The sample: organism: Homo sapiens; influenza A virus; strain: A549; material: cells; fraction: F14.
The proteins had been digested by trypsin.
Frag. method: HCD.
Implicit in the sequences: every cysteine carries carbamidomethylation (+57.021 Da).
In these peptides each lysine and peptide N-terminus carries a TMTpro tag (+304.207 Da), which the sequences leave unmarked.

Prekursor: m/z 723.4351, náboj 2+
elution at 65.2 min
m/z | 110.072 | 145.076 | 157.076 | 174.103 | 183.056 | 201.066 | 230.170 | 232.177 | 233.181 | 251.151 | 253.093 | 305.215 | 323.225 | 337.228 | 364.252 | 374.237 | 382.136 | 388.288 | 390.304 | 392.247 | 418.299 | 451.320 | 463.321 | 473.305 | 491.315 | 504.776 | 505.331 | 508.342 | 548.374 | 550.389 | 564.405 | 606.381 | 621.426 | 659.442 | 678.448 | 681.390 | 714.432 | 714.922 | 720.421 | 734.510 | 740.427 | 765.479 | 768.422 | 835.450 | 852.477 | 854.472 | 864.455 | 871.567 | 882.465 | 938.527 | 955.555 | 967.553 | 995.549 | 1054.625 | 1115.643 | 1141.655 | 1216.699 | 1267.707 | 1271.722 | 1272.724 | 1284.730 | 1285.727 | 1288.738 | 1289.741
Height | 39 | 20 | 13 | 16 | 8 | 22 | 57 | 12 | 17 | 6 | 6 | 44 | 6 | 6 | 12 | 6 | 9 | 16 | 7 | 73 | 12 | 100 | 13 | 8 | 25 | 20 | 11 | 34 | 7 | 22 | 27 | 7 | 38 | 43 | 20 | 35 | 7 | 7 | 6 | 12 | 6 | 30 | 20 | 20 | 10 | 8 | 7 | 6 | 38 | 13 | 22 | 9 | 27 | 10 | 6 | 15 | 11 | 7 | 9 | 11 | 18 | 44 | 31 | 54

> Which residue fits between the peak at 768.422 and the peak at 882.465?
The gap amounts to 114.043; the matching residue is asparagine (N) at residue mass 114.043.

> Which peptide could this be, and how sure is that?
SVW(kyn)SNLK [0.90]

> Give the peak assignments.
ion	m/z
y1	451.320
y2	564.405
y3	678.448
y4	765.479
y5	955.555
y6	1054.625
b1	392.247
b2	491.315
b3	681.390
b4	768.422
b5	882.465
b6	995.549
y4-H2O^2	374.237
y5-NH3	938.527
b2-H2O	473.305
b5-H2O	864.455
a1	364.252
a2	463.321
a4	740.427
a5	854.472
a6	967.553
prec-H2O^2	714.432
prec-NH3^2	714.922
intact tag	305.215

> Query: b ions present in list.
b1, b2, b3, b4, b5 and b6.

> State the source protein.
Small ribosomal subunit protein uS5m (MRPS5, P82675, Homo sapiens), residues 420 to 426.